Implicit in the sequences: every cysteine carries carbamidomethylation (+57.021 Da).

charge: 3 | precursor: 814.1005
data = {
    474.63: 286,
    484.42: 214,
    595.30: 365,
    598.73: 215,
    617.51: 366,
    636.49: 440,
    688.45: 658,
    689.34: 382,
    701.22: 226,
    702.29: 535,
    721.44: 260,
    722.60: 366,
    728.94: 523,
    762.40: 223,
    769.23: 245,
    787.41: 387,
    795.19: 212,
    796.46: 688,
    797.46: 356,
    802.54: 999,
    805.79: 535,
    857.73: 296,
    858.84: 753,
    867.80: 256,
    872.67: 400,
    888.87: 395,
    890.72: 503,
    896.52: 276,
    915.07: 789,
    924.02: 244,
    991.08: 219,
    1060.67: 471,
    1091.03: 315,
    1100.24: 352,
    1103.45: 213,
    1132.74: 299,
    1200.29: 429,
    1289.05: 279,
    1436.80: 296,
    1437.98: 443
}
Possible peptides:
1. IQEAGLISGPANTQGIW[Oxidation]ATDLLR [0.40]
2. another sequence or form [0.60]
Measured neutral mass: 2439.280 Da
Interpreted peaks:
617.51	y5
688.45	y6
689.34	y6 iso1
702.29	y12^2+
858.84	y16^2+
890.72	y7
915.07	y17^2+
991.08	y19-18^2+
1060.67	y9
1100.24	y21^2+
1437.98	b15

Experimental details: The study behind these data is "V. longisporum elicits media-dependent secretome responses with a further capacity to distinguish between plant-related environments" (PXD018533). Taxonomy: Verticillium longisporum. Conditions of this sample: strain: Vl43; material: culture supernatant (exoproteome); medium: simulated xylem medium; time: 4 days in test medium after 4 days pre-culture. Protein digestion was performed with trypsin. The measurements used LTQ Orbitrap Velos as the mass spectrometer and CID for fragmentation. Fragment masses are of low resolution, good to about 0.5 m/z.